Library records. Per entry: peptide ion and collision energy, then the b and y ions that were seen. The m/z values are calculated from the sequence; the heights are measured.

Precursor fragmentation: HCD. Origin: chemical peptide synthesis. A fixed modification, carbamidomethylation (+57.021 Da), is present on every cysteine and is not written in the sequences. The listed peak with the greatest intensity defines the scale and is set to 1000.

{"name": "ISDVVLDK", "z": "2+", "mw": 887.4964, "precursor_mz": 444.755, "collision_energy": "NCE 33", "mz": [775.420,688.388,573.361,514.287,474.292,415.219,375.224,316.150,262.140,201.123,147.113], "int": [1000,350,210,70,320,70,600,80,420,160,220], "annotation": ["y_7","y_6","y_5","b_5","y_4","b_4","y_3","b_3","y_2","b_2","y_1"]}

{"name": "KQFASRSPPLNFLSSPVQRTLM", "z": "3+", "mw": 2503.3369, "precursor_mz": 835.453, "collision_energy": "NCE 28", "mz": [1373.732,1278.688,1226.664,1188.628,1131.619,1124.599,1121.608,1112.621,1051.065,1018.535,1015.546,931.503,850.464,844.471,830.944,805.432,787.428,747.418,743.912,718.399,687.370,648.350,613.836,556.814,520.291,500.272,466.255,451.746,422.739,404.229,257.161,150.058], "int": [50,50,50,350,250,675,50,100,200,1000,75,425,75,750,175,75,275,75,600,50,775,100,500,125,75,75,50,100,225,25,75,50], "annotation": ["b_12","y_11","b_11","y_21^2+","y_10","y_20^2+","b_20^2+","b_10","y_19^2+","y_9","y_18^2+","y_8","y_15^2+","y_7","b_15^2+","b_7","b_14^2+","y_6","b_13^2+","b_6","b_12^2+","y_5","b_11^2+","b_10^2+","y_4","b_9^2+","y_8^2+","b_8^2+","y_7^2+","b_3","b_2","y_1"]}

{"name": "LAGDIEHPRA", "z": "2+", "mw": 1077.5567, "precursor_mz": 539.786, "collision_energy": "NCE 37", "mz": [965.480,894.443,722.394,609.310,483.244,480.268,361.701,357.177,343.209,185.128], "int": [540,1000,450,550,100,670,130,110,660,270], "annotation": ["y_9","y_8","y_6","y_5","y_9^2+","y_4","y_6^2+","b_4","y_3","b_2"]}

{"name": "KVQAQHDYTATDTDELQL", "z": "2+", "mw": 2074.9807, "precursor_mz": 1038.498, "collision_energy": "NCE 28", "mz": [1459.681,1358.634,1243.607,1142.559,1071.522,972.950,970.474,934.436,908.921,852.379,807.411,787.858,730.344,718.362,692.384,679.820,622.307,571.783,555.325,502.287,427.266,373.245,356.229,260.160,228.171], "int": [29,88,74,177,147,647,162,29,750,1000,177,588,88,29,88,162,44,29,59,15,29,103,88,279,15], "annotation": ["b_13","b_12","b_11","b_10","b_9","b_17^2+","b_8","y_8","b_16^2+","b_15^2+","b_7","b_14^2+","b_13^2+","y_6","b_6","b_12^2+","b_11^2+","b_10^2+","b_5","y_4","b_4","y_3","b_3","y_2","b_2"]}

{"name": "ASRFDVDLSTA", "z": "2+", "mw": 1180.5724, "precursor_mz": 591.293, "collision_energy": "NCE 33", "mz": [991.484,904.452,791.368,720.341,676.341,577.273,496.246,462.246,452.730,396.188,315.178,278.135,191.103,159.076], "int": [210,360,1000,30,120,190,30,20,30,150,40,70,600,10], "annotation": ["b_9","b_8","b_7","y_7","b_6","b_5","b_9^2+","b_4","b_8^2+","b_7^2+","b_3","y_3","y_2","b_2"]}

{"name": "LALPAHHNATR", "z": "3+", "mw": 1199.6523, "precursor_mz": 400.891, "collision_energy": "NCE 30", "mz": [903.454,806.402,735.365,598.306,544.291,508.773,461.247,452.231,403.704,368.186,347.204,299.656,276.167,185.128,175.119], "int": [130,120,140,450,80,200,200,1000,150,510,50,120,20,290,100], "annotation": ["y_8","y_7","y_6","y_5","y_10^2+","y_9^2+","y_4","y_8^2+","y_7^2+","y_6^2+","y_3","y_5^2+","y_2","b_2","y_1"]}

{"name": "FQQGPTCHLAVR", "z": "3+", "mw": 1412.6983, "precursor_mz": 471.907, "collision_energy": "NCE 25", "mz": [953.499,856.446,755.398,633.822,595.367,569.793,505.764,477.253,458.309,428.727,404.193,378.203,345.224,298.187,276.134,274.187,175.119], "int": [44,59,74,88,147,427,1000,265,103,29,74,44,118,44,574,44,103], "annotation": ["y_8","y_7","y_6","y_11^2+","y_5","y_10^2+","y_9^2+","y_8^2+","y_4","y_7^2+","b_3","y_6^2+","y_3","y_5^2+","b_2","y_2","y_1"]}

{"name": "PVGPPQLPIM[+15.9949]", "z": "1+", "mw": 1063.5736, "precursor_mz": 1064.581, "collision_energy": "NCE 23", "mz": [967.528,899.535,868.460,811.438,786.451,714.385,689.398,576.314,489.274,376.190], "int": [10,190,330,240,20,30,1000,70,30,50], "annotation": ["y_9","b_9","y_8","y_7","b_8","y_6","b_7","b_6","y_4","y_3"]}

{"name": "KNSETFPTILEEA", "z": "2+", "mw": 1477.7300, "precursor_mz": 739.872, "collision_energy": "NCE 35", "mz": [1260.647,1131.604,1018.520,905.436,804.389,772.409,707.336,566.306,560.267,509.764,461.224,459.220,453.222,402.698,354.172,348.140,330.177,219.098], "int": [88,246,1000,702,35,105,877,18,158,70,88,105,175,53,35,123,53,228], "annotation": ["b_11","b_10","b_9","b_8","b_7","y_7","b_6","b_10^2+","b_5","b_9^2+","y_4","b_4","b_8^2+","b_7^2+","b_6^2+","y_3","b_3","y_2"]}

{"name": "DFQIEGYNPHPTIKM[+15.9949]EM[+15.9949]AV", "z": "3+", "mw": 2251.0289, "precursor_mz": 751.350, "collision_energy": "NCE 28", "mz": [1285.628,1051.516,995.474,931.445,874.903,810.381,781.871,740.332,700.339,643.318,633.288,612.237,594.791,526.262,504.245,391.161,336.159,263.103,189.123,118.086], "int": [45,364,114,659,1000,659,136,114,159,295,45,45,68,68,159,886,91,477,45,91], "annotation": ["y_11","y_9","y_17^2+","y_16^2+","y_15^2+","y_14^2+","y_13^2+","y_6","y_12^2+","y_11^2+","b_5","y_5","y_10^2+","y_9^2+","b_4","b_3","y_3","b_2","y_2","y_1"]}

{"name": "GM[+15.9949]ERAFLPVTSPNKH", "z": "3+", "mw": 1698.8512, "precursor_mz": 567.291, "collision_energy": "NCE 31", "mz": [1205.598,1118.566,1017.519,879.468,821.397,782.416,708.313,683.347,582.299,559.787,509.263,496.780,495.267,490.208,459.729,440.238,411.202,398.215,391.711,354.660,342.177,291.653,284.172,248.137,156.077], "int": [10,10,70,390,1000,170,420,690,230,40,60,40,400,20,570,740,210,50,10,100,110,80,50,50,260], "annotation": ["b_11","b_10","b_9","y_8","b_7","y_7","b_6","y_6","y_5","b_10^2+","b_9^2+","y_9^2+","y_4","b_4","b_8^2+","y_8^2+","b_7^2+","y_3","y_7^2+","b_6^2+","y_6^2+","y_5^2+","y_2","y_4^2+","y_1"]}

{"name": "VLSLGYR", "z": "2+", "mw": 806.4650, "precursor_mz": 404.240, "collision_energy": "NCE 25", "mz": [708.404,595.320,508.288,395.204,300.192,213.160,175.119], "int": [130,1000,90,150,40,200,30], "annotation": ["y_6","y_5","y_4","y_3","b_3","b_2","y_1"]}